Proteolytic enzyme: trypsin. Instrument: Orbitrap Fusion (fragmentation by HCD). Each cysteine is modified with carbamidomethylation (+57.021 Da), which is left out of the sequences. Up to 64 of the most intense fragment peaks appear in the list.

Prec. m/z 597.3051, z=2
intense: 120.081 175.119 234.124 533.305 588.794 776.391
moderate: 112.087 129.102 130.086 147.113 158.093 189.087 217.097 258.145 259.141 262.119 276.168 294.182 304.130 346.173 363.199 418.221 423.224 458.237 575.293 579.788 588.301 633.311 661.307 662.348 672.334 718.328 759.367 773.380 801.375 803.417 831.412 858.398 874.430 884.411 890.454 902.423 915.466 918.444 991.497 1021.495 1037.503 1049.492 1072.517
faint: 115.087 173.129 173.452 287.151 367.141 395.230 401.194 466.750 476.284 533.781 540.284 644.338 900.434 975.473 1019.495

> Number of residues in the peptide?
It contains 10 residues.

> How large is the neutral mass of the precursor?
1192.596 Da; that is (m/z − 1.00728) times 2.

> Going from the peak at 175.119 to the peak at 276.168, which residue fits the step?
The separation is 101.049, consistent with threonine (T) at residue mass 101.048.

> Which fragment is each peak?
y1 +R at 175.119, y2 +T at 276.168, y3 +S at 363.199, y4 +I at 476.284, y5 +G at 533.305, y6 +E at 662.348, y7 +N at 776.391, y8^2 +R at 466.750, y9^2 +F at 540.284, b2 +NF at 262.119, b3 +R at 418.221, b5 +NE at 661.307, b6 +G at 718.328, b7 +I at 831.412, b8 +S at 918.444, b9 +T at 1019.495, y1-NH3 at 158.093, y2-NH3 at 259.141, y3-NH3 at 346.173, y6-H2O at 644.338, y7-NH3 at 759.367, y8-NH3 at 915.466, y8-NH3^2 at 458.237, b3-NH3 at 401.194, b8-H2O at 900.434, a2 at 234.124, a5 at 633.311, a7 at 803.417, a8 at 890.454, a9 at 991.497, prec-H2O^2 at 588.301, prec-NH3^2 at 588.794, int(ST) at 189.087, int(GIS) at 258.145, immonium R-NH3 at 112.087, immonium F at 120.081

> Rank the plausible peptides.
NFRNEGISTR [99%]
Likely interfering peptide: EGVRETETFK [z=2] - y1 at 147.113, y2 at 294.182, y3 at 395.230, b6 at 672.334, b7 at 801.375, b8 at 902.423, b9 at 1049.492